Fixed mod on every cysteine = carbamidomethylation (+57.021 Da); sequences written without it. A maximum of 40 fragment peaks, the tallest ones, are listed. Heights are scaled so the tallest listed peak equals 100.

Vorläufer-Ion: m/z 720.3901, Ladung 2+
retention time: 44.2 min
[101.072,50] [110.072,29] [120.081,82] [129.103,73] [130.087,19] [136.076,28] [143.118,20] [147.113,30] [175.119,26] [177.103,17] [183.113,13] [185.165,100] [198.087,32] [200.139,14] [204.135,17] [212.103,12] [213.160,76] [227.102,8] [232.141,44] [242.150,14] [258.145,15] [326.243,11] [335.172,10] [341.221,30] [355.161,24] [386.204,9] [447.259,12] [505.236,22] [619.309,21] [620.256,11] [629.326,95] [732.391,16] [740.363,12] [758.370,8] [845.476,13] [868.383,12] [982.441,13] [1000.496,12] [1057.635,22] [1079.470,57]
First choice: VLQVEIEPEQQK
Estimated confidence: 99%
Chemical formula: C63H106N16O22 | Calculated monoisotopic mass: 1438.7668 Da | Mass error: -0.8 ppm | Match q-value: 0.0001 | Precursor neutral mass: 1438.766 Da
Assignments:
y1 147.113
y5 629.326
y6 758.370
y8 1000.496
b2 213.160
b3 341.221
y1-H2O 129.103
y1-NH3 130.087
y2-NH3 258.145
y3-NH3 386.204
y6-H2O 740.363
a2 185.165
int PEQ 355.161
imm Q 101.072

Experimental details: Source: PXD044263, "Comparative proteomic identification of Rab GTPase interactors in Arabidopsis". This sample is of Arabidopsis thaliana origin. Sample conditions: strain: Col-0; material: roots; treatment: naphthyl acetic acid; dose: 5 µM; time: 3 days after treatment (17 days growth); medium: 0.3x Murashige and Skoog, 1% sucrose, liquid; extract: anti-GFP co-immunoprecipitation of crosslinked microsomes. Proteins were subjected to digestion with trypsin. The peptides were measured on Q Exactive.